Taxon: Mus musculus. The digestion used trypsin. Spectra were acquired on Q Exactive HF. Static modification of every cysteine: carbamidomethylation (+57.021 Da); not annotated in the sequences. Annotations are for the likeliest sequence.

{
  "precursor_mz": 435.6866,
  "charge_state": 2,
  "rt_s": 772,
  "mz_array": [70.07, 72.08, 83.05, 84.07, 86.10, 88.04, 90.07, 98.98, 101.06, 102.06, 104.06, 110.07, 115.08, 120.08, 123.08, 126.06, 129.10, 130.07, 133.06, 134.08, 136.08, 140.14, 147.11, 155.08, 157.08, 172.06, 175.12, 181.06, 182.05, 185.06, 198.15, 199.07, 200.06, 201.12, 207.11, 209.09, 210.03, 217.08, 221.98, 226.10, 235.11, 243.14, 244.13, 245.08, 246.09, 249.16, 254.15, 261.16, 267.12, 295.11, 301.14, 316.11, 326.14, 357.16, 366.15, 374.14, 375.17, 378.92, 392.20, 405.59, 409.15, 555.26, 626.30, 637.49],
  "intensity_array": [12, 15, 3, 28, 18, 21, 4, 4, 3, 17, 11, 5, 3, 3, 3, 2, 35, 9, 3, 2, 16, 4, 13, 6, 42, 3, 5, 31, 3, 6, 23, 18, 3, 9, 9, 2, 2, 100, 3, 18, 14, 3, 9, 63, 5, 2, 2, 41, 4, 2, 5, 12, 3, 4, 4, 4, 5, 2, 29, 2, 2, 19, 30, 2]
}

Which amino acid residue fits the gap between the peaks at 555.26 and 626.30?
Observed difference: 71.04. Matching residue: alanine (A). Residue mass: 71.04.

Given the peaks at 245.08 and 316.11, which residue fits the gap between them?
The spacing comes out at 71.03. That corresponds to alanine (A), residue mass 71.04.

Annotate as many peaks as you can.
147.11	y1
261.16	y2
392.20	y3
555.26	y4
626.30	y5
245.08	b2
316.11	b3
129.10	y1-H2O
243.14	y2-H2O
244.13	y2-NH3
375.17	y3-NH3
88.04	a1
217.08	a2
207.11	internal AY-CO
235.11	internal AY
267.12	internal YM-CO
295.11	internal YM
366.15	internal AYM
409.15	internal YMN
102.06	immonium E
136.08	immonium Y

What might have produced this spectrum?
DEAYMNK
Probability correct: 98%

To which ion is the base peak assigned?
The peak at m/z 217.08 is the ion a2, which here means the first 2 residues (DE), charge 1+, minus CO.